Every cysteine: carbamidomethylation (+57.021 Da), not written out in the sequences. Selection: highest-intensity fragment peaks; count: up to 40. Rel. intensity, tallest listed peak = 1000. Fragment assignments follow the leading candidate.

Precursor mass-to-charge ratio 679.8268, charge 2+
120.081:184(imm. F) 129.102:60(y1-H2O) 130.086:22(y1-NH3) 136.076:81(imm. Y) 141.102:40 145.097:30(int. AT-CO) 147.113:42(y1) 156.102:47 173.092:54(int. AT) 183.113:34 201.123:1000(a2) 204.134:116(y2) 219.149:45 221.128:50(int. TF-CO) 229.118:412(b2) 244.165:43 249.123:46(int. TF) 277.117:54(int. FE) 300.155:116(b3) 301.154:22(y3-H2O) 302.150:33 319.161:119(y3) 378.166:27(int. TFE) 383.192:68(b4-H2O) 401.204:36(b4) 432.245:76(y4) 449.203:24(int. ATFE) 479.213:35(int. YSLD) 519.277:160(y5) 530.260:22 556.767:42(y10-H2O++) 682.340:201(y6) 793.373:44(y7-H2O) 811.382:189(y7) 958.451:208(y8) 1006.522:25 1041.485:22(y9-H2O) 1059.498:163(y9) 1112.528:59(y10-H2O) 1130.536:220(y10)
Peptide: DIATFEYSLDGK - 0.99
Modifications: none
Elemental formula: C61H91N13O22
Calculated mass: 1357.6402 Da
Precursor error: -0.8 ppm
Intensity explained: 93%
Cleavages seen: 10 of 11
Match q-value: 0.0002
Protein match: CHU large protein candidate polyfunctional acetylxylan esterase/B-xylosidase/a-L-arabinofuranosidase, CBM9 module, Glycoside Hydrolase Family 43 protein and Carbohydrate Esterase Family 6 protein (PBR_0392, D7SFG9)
Location: 723-734
Precursor neutral mass: 1357.639 Da
Residues whose order the peaks leave open: D1-I2

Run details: The sample originates from Segatella baroniae B14. Conditions of this sample: strain: B14; material: cells; medium: M2-B. Proteolysis was carried out with trypsin. Measured on Q Exactive HF (HCD).